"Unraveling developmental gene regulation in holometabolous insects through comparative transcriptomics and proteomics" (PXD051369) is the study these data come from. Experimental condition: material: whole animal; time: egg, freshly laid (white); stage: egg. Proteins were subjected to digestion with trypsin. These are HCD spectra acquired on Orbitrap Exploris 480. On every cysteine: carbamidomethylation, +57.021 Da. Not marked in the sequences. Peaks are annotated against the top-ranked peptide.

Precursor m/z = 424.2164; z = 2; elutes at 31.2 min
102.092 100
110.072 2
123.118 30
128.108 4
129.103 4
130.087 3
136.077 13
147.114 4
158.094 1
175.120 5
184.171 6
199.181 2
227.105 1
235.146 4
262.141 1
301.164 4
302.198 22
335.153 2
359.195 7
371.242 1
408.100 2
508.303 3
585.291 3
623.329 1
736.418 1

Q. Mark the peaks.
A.
147.114 → y1 +K
262.141 → y2 +D
359.195 → y3 +P
585.291 → y5 +PE
129.103 → y1-H2O
130.087 → y1-NH3
235.146 → a2
136.077 → imm Y

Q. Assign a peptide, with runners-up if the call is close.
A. VYPEPDK [0.98]

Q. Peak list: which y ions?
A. y1, y2, y3 and y5.